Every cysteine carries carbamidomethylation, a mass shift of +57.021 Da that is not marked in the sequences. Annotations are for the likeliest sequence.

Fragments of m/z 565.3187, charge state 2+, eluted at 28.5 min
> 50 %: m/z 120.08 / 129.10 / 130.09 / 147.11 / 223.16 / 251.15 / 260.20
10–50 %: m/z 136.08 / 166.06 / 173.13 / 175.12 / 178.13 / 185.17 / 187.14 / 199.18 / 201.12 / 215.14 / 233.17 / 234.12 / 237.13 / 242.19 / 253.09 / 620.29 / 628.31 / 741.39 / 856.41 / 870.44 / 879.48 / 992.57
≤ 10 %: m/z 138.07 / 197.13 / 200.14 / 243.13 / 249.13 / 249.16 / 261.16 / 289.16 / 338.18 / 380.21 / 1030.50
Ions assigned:
mz,ion
120.08,imm F
129.10,y1-H2O
130.09,y1-NH3
147.11,y1
215.14,int. EL-CO
223.16,a2
233.17,int. IF-CO
242.19,y2-H2O
243.13,int. EL
251.15,b2
260.20,y2
261.16,int. IF
380.21,b3-H2O
628.31,b5
741.39,b6
870.44,b7
879.48,y7
992.57,y8
Peptide call: HIFTELEIK
Match probability: 99%
Modifications: none | Calculated monoisotopic mass: 1128.6179 Da | Precursor mass error: +4.4 ppm | Share of listed intensity explained: 69% | Bonds covered: 6 of 8 | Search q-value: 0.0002 | Measured neutral mass: 1128.623 Da | Residues the ladder does not order: F3-E5

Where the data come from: The sample: organism: Plasmodium falciparum; strain: NF54; extract: streptavidin pull-down of biotinylated proteins; method: nanoLC-MS/MS Orbitrap Exploris 480 DDA positive mode. The proteins were cleaved with trypsin. The method of fragmentation was HCD.